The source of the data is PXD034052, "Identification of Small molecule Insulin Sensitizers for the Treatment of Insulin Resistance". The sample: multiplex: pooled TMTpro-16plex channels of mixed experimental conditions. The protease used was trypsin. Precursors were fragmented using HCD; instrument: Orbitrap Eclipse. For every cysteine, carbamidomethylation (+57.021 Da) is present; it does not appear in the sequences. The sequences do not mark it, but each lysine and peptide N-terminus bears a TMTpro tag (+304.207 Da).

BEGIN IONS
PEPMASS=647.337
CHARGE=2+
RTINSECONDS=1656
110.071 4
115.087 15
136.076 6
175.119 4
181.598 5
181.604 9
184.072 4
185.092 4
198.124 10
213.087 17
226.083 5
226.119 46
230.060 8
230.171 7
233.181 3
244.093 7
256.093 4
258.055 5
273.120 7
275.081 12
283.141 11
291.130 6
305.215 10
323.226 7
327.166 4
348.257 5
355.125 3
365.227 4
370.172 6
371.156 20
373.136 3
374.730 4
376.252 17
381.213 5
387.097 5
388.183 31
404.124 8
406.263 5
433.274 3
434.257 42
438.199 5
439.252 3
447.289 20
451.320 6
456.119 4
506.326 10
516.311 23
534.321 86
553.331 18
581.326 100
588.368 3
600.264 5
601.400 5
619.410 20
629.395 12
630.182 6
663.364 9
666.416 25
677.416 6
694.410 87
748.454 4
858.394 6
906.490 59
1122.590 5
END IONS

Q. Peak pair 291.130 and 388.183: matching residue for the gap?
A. The residue mass of proline (P) is 97.053, which matches the gap of 97.053.

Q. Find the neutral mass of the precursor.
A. The neutral mass is 1292.659 Da, from (m/z − 1.00728) × 2.

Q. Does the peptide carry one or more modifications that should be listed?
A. No reportable modification.

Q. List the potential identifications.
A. {"EFIPDPQGS": "98%"}

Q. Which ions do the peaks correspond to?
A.
mz,ion
185.092,internal-PD-CO
198.124,internal-PQ-CO
213.087,internal-PD
226.119,internal-PQ
273.120,y3-H2O
283.141,internal-PQG
291.130,y3
305.215,whole tag
370.172,y4-H2O
371.156,y4-NH3
388.183,y4
406.263,a1
434.257,b1
438.199,internal-PDPQ
553.331,a2
581.326,b2
600.264,y6
666.416,a3
694.410,b3
906.490,b5

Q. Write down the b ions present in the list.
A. b1, b2, b3 and b5.

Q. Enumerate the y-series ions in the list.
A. y3, y4 and y6.

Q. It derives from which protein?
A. Prostaglandin G/H synthase 2 (Ptgs2, Q05769), residues 172 to 180.

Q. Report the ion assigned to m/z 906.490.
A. You are looking at b5 at m/z 906.490, which corresponds to the first 5 residues (EFIPD), charge 1+.